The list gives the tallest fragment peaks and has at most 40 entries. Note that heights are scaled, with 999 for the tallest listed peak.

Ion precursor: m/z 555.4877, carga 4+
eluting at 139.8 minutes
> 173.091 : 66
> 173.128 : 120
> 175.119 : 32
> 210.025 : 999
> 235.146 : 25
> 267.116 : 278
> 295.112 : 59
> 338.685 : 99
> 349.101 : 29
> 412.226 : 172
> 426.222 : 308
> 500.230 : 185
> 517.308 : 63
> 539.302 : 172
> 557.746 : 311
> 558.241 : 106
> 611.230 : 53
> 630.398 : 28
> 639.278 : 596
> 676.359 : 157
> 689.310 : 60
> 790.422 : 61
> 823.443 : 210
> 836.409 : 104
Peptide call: MYVC(cam)GMTVYDYC(cam)HLGHGR
P(correct): 0.99
Not ruled out: n/a
Modifications: carbamidomethylation on C4 and carbamidomethylation on C12; Monoisotopic mass: 2217.9217 Da; Backbone bonds with an ion: 10 of 17; Source protein: Cysteine--tRNA ligase (cysS, Q88IU4); Measured neutral mass: 2217.922 Da; Residues whose order the peaks leave open: M1-Y2, V3-G5, M6-V8, G15-G17
Assignments:
> 173.091 : 66 ?
> 173.128 : 120 ?
> 175.119 : 32 y1
> 210.025 : 999 ?
> 235.146 : 25 ?
> 267.116 : 278 a2
> 295.112 : 59 b2
> 338.685 : 99 y6++
> 349.101 : 29 internal C(cam)GM
> 412.226 : 172 ?
> 426.222 : 308 y4
> 500.230 : 185 y8++
> 517.308 : 63 ?
> 539.302 : 172 y5
> 557.746 : 311 y9++
> 558.241 : 106 ?
> 611.230 : 53 b5
> 630.398 : 28 ?
> 639.278 : 596 y10++
> 676.359 : 157 y6
> 689.310 : 60 ?
> 790.422 : 61 ?
> 823.443 : 210 ?
> 836.409 : 104 y7

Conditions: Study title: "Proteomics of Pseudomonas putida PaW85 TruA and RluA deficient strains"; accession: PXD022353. The sample was prepared from Pseudomonas putida KT2440. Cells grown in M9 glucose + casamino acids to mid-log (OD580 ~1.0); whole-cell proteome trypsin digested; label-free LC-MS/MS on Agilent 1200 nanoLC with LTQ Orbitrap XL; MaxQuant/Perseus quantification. Enzymatic digestion was performed using trypsin. The instrument used was LTQ Orbitrap XL.